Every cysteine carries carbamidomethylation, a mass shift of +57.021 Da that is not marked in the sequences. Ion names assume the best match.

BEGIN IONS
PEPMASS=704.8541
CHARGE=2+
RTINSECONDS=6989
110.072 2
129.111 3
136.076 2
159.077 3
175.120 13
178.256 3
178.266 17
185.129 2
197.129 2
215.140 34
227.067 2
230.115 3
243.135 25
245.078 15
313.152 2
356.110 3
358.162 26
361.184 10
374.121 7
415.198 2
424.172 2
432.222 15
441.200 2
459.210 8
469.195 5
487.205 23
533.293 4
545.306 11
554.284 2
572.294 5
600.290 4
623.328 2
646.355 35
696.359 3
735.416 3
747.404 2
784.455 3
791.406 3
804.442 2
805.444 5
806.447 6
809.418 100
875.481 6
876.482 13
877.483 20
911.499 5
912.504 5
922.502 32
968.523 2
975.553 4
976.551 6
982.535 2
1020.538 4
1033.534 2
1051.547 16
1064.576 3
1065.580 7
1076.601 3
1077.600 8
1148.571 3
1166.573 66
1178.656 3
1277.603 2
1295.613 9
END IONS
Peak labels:
ion	m/z
immonium Y	136.076
y1	175.120
int. LA	185.129
a2	215.140
int. ED-H2O	227.067
b2	243.135
int. ED	245.078
int. EDE-H2O	356.110
b3	358.162
y3	361.184
int. EDE	374.121
y4-NH3	415.198
y4	432.222
a4	459.210
b4-H2O	469.195
b4	487.205
y5	545.306
a5	572.294
b5	600.290
y6	646.355
y7-H2O	791.406
y7	809.418
y8	922.502
y9-H2O	1033.534
y9	1051.547
y10-H2O	1148.571
y10	1166.573
y11-H2O	1277.603
y11	1295.613
Best candidate: LEDEIYTLAGER (confidence 0.99)
PTMs: none
Elemental formula: C61H97N15O23
Monoisotopic mass: 1407.6882 Da
Bonds covered: 10 of 11
Source protein: DNA polymerase I (polA, Q2KDW0)
Protein positions: 630-641

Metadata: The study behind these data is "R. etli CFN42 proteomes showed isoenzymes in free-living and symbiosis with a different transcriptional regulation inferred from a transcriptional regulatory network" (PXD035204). The sample comes from Rhizobium etli CFN 42. The sample: strain: CFN42; material: bacteroids from root nodules; setting: symbiosis with Phaseolus vulgaris; time: 18 days post-inoculation. Digest: trypsin. MS2 spectra: HCD, acquired on LTQ.